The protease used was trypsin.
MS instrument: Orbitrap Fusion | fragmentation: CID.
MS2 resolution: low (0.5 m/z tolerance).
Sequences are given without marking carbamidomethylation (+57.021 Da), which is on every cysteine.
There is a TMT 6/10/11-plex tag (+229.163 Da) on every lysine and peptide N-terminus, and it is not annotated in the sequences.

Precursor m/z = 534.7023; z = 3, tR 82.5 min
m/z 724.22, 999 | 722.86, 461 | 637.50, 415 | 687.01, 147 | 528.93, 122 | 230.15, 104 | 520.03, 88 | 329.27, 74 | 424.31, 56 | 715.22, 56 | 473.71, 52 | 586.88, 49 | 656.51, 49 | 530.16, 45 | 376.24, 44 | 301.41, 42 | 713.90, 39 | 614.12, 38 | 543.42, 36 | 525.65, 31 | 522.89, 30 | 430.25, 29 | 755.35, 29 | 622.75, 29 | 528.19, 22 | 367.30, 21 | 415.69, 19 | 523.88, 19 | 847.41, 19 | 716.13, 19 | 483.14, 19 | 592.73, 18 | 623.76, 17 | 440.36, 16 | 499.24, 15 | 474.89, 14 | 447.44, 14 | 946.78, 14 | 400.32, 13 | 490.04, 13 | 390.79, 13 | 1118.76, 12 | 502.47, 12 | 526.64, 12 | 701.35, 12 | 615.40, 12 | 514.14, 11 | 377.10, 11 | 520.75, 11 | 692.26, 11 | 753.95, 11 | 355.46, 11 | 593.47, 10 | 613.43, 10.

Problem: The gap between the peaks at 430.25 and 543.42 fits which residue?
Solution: The gap amounts to 113.17; the matching residue is leucine or isoleucine (L/I) at residue mass 113.08.

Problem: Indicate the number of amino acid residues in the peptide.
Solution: Number of residues: 8.

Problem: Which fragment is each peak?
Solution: 329.27 b1, 367.30 y2²⁺, 376.24 y1, 377.10 y1 M+1, 424.31 y3²⁺, 430.25 b2, 473.71 y4²⁺, 528.93 precursor-H2O³⁺, 543.42 b3, 586.88 y6²⁺, 614.12 b7²⁺, 637.50 y7²⁺, 656.51 b4

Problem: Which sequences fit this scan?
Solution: VTILVNKK [99%]

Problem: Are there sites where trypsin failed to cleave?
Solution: The count is 1, after K7.